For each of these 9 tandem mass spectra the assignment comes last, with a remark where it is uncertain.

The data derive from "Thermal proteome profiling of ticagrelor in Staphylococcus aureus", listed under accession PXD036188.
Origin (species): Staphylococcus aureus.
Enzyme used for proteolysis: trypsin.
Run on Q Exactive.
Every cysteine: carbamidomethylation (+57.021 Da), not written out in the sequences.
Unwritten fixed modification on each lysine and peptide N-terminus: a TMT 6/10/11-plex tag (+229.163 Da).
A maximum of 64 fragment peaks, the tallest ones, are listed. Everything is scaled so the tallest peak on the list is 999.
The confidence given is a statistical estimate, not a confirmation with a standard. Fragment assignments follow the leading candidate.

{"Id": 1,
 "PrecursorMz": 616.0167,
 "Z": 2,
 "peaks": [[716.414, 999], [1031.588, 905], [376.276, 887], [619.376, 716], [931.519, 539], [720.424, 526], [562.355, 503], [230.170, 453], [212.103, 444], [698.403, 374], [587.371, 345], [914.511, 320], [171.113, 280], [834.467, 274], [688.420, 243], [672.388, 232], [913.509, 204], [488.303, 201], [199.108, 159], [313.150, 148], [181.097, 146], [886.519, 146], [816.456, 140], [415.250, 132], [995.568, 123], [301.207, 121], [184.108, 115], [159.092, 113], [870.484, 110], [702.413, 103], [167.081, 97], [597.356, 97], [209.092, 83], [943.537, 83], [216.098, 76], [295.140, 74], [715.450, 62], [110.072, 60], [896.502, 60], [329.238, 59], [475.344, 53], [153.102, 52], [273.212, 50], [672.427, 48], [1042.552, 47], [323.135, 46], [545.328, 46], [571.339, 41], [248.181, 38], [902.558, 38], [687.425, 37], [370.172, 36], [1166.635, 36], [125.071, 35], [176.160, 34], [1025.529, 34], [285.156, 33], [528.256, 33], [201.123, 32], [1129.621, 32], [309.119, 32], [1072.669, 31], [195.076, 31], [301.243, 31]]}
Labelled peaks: -
Best hit: not identified

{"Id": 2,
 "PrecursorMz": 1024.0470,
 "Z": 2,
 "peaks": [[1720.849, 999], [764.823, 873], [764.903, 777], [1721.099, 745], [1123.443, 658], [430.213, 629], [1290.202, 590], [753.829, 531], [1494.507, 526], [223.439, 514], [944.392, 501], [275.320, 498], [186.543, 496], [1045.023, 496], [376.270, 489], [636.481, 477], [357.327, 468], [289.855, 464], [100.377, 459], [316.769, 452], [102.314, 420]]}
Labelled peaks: -
Best hit: none found

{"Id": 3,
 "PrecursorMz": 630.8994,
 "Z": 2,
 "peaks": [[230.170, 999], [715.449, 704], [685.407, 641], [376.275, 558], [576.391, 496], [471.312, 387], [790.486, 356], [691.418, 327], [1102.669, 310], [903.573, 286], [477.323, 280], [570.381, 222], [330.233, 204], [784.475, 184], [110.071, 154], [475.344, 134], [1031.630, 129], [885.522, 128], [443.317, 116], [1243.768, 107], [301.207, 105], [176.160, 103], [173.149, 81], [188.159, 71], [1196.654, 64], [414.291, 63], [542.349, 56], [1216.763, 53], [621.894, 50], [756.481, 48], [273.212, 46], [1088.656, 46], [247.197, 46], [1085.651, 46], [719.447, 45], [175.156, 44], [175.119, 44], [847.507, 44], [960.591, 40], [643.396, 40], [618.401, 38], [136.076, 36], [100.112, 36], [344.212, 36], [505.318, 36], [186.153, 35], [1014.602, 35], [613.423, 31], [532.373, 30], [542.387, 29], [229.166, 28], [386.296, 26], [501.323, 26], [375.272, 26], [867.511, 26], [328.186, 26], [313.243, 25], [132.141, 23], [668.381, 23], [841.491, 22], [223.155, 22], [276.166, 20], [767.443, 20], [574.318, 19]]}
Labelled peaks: 376.275: y1 +K, 477.323: y2 +T, 576.391: y3 +V, 691.418: y4 +D, 790.486: y5 +V, 903.573: y6 +I, 471.312: b2 +QI, 570.381: b3 +V, 685.407: b4 +D, 784.475: b5 +V, 885.522: b6 +T, 668.381: b4-NH3, 767.443: b5-NH3, 867.511: b6-H2O, 330.233: a1, 443.317: a2, 542.387: a3, 756.481: a5, 621.894: precursor-H2O^2, 328.186: int(IVD), 230.170: tag ion
Best hit: QIVDVTK
Confidence in the match: fairly high, 95%
Other possibilities: none found
Formula: C51[13C]8H103N11[15N]2O16
Precursor mass error: -1.0 ppm
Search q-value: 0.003

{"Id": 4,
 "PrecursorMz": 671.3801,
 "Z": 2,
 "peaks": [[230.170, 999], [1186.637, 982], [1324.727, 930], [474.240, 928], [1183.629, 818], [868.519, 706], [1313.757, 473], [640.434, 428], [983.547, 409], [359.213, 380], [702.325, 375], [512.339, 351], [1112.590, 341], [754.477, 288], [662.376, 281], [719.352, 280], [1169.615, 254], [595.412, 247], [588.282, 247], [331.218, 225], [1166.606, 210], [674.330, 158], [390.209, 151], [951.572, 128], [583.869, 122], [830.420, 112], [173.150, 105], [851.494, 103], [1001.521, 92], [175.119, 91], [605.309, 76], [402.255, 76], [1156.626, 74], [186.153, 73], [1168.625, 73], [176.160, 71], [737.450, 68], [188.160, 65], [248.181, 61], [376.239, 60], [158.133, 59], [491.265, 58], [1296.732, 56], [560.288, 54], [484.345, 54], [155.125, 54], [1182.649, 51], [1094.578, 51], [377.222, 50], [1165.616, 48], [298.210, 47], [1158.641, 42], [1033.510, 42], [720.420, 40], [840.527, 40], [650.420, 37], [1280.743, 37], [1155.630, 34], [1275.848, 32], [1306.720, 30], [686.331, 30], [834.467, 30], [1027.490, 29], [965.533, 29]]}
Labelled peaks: -
Best hit: no confident match

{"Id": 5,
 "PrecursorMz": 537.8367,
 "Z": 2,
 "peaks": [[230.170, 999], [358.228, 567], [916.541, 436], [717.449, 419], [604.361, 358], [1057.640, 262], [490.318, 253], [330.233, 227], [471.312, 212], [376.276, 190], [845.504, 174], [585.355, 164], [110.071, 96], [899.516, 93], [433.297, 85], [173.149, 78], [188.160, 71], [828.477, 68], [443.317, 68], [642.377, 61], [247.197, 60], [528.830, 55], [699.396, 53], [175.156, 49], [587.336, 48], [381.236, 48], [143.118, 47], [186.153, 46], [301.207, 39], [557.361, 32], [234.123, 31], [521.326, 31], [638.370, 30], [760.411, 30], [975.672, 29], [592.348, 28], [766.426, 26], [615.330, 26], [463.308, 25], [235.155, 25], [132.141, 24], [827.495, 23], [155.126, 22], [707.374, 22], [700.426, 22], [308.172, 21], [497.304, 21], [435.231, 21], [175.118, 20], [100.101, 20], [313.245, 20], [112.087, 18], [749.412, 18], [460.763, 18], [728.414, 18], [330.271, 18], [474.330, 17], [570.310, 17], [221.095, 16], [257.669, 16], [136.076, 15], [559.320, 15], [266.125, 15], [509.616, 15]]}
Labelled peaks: -
Best hit: no confident match

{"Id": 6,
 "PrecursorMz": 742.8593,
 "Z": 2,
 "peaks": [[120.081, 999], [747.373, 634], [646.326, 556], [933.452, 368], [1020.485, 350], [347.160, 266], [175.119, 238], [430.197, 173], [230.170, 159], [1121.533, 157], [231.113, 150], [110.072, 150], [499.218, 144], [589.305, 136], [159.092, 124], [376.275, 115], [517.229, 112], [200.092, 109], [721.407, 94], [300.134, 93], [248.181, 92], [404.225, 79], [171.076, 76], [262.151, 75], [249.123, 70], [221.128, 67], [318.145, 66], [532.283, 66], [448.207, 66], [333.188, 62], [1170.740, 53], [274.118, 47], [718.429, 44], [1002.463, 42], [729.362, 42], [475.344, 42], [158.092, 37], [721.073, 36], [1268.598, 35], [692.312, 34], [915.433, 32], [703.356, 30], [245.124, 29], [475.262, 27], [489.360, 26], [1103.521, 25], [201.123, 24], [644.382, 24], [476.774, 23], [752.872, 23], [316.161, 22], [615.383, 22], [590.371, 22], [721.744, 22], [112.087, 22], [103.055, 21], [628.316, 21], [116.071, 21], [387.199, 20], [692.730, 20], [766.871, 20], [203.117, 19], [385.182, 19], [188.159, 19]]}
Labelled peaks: -
Best hit: none found

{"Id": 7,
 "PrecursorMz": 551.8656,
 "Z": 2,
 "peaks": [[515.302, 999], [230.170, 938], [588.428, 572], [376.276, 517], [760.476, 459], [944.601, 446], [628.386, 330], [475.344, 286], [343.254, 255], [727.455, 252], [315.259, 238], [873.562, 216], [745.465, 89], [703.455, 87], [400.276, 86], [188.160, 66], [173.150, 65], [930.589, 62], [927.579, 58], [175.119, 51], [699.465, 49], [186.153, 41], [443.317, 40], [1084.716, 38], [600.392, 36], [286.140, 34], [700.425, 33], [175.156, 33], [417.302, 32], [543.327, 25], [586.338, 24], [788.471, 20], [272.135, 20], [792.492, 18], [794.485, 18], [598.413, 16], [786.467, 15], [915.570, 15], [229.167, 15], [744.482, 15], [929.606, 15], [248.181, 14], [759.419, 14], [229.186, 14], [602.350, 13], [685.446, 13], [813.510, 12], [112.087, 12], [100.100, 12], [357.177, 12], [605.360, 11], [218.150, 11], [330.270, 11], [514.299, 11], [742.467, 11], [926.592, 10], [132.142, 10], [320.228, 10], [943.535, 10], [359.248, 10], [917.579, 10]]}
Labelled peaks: -
Best hit: no peptide assigned

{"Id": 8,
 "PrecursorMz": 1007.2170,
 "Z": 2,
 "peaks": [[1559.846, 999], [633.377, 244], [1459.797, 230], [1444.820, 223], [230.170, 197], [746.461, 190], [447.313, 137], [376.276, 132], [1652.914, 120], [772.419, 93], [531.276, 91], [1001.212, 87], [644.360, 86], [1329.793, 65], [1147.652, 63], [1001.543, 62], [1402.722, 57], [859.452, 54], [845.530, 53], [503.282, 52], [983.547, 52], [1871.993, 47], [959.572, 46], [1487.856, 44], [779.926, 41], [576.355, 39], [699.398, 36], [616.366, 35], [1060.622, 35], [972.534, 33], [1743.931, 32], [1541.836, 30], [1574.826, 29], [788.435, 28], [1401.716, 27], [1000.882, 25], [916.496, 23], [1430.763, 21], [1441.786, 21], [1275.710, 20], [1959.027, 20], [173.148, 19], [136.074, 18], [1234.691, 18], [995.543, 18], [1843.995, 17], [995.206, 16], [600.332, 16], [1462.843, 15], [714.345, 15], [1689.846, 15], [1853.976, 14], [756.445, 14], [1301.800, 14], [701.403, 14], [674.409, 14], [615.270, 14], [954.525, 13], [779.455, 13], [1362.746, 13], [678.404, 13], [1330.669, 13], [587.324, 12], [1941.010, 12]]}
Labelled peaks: -
Best hit: no reliable match

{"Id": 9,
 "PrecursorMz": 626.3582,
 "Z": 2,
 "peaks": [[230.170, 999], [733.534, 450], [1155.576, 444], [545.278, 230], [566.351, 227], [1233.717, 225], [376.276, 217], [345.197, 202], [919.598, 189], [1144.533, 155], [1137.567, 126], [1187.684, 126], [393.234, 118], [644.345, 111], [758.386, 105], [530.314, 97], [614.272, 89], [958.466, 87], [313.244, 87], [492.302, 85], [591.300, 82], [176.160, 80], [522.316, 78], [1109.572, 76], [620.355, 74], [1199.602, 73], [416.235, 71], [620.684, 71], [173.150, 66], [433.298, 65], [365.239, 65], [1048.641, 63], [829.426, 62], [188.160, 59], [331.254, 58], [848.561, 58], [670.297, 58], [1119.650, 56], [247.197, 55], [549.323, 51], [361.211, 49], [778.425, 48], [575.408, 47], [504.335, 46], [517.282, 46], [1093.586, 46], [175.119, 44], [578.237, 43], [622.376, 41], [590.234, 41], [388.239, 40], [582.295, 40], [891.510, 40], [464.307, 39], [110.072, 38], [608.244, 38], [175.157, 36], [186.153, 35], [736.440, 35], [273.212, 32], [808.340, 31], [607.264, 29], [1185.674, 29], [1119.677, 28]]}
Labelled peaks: 376.276: y1 +K, 778.425: y5, 891.510: y6 +I, 361.211: b1 +M, 230.170: tag ion
Best hit: MISSNNK
Confidence in the match: very low, 35%
Other possibilities: none found